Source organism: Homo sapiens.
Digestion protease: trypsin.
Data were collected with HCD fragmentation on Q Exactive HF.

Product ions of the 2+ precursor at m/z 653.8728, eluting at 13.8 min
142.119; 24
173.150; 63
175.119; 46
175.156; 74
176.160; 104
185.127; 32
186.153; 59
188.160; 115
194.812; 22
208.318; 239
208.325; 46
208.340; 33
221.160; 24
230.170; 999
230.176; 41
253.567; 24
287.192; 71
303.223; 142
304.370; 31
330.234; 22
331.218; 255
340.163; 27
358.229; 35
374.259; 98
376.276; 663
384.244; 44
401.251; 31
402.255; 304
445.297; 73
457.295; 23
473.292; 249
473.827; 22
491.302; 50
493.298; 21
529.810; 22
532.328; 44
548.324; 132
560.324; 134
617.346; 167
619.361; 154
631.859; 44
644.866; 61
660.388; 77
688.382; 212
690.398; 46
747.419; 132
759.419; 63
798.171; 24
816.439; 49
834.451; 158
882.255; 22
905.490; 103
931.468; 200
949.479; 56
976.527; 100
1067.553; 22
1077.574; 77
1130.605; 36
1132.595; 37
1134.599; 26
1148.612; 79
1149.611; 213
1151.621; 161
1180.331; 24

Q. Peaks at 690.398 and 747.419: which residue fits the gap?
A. The observed gap, 57.021, agrees with the residue mass of glycine (G), 57.021.

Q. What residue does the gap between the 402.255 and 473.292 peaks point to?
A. The separation is 71.037, consistent with alanine (A) at residue mass 71.037.

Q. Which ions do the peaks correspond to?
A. 376.276: y(1) +K(+229.16); 491.302: y(2) +D; 548.324: y(3) +G; 619.361: y(4) +A; 690.398: y(5) +A; 747.419: y(6) +G; 834.451: y(7) +S; 905.490: y(8) +A; 976.527: y(9) +A; 331.218: b(1) +(+229.16)-T; 402.255: b(2) +A; 473.292: b(3) +A; 560.324: b(4) +S; 617.346: b(5) +G; 688.382: b(6) +A; 759.419: b(7) +A; 816.439: b(8) +G; 931.468: b(9) +D; 384.244: b(2)-H2O; 303.223: a(1); 374.259: a(2); 445.297: a(3); 532.328: a(4); 660.388: a(6); 644.866: p-H2O++; 230.170: tag ion

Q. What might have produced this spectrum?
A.
* (+229.16)-TAASGAAGDK(+229.16) (confidence 99%)